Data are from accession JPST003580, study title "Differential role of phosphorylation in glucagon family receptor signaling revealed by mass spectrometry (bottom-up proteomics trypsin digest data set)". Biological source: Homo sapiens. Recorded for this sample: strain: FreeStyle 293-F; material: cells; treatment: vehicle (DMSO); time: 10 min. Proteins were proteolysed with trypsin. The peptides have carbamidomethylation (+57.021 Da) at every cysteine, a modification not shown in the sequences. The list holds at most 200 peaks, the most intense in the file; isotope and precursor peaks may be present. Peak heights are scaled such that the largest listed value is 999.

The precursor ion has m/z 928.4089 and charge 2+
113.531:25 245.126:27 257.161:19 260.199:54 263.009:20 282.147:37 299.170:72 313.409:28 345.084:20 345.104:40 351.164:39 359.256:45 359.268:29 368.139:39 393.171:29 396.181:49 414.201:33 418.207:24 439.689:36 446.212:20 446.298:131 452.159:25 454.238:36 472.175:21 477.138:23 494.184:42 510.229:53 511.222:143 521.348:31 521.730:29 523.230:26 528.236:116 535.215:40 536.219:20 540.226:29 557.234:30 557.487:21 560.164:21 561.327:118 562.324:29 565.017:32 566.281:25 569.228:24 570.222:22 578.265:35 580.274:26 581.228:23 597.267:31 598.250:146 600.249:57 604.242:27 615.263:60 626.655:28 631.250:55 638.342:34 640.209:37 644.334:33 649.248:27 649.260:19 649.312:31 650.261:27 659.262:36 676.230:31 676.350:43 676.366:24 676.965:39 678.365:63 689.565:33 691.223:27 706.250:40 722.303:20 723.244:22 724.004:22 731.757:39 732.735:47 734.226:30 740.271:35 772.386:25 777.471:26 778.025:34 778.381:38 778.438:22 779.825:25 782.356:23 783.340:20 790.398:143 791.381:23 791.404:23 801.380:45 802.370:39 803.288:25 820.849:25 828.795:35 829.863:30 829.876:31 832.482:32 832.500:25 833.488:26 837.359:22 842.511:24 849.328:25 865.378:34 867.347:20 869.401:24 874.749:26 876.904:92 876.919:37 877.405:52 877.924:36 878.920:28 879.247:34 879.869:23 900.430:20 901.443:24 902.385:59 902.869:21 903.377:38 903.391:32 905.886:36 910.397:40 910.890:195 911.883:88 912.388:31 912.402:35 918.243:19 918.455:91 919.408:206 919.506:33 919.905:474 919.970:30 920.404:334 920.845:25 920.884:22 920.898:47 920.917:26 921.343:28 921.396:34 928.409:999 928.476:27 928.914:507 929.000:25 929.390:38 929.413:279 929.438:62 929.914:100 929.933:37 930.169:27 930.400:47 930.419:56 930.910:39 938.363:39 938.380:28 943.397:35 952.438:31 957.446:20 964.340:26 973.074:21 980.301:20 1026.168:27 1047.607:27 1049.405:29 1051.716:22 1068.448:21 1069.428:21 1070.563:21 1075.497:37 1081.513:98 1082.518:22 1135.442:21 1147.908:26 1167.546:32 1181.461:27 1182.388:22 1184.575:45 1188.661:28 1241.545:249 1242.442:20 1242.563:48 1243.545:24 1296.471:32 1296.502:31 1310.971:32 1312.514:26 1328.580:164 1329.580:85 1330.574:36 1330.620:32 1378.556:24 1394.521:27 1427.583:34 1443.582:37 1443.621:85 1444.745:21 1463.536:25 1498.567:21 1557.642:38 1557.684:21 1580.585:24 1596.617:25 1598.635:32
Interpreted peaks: 260.20 [y2], 359.27 [y3], 446.30 [y4], 561.33 [y5], 676.35 [y6], 790.40 [y7], 918.46 [y8], 1081.51 [y9], 1241.55 [y10], 1328.58 [y11], 1443.62 [y12], 722.30 [y12++], 1557.64 [y13], 299.17 [b3], 528.24 [b5], 615.26 [b6], 938.36 [b8], 1596.62 [b14], 772.39 [y7-H2O], 900.43 [y8-H2O], 901.44 [y8-NH3], 282.15 [b3-NH3], 396.18 [b4-NH3], 510.23 [b5-H2O], 511.22 [b5-NH3], 597.27 [b6-H2O], 598.25 [b6-NH3], 1049.41 [b9-NH3], 919.41 [parent-H2O++], 919.91 [parent-NH3++], 928.41 [parent++], 345.10 [NDD internal], 452.16 [CYQ internal], 477.14 [NDSC internal], 791.40 [y7 13C], 920.40 [parent-NH3++ 13C], 920.90 [parent-NH3++ 13C2], 921.40 [parent-NH3++ 13C3], 928.91 [parent++ 13C], 929.41 [parent++ 13C2], 929.91 [parent++ 13C3], 1082.52 [y9 13C], 1329.58 [y11 13C], 1330.57 [y11 13C2]
Best candidate: QAVNDSCYQNDDSVLK 0.99
Formula: C75H118N22O31S; Precursor error: -1.2 ppm; Intensity explained: 52%; Bond coverage: 12 of 15; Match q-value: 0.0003; Protein: Importin-5 (IPO5, O00410); Position in protein: 223-238; Protein's organism: Homo sapiens; Neutral mass: 1854.803 Da; Termini: one end was not made by the enzyme; Order not shown by the fragments: Q1-V3, L15-K16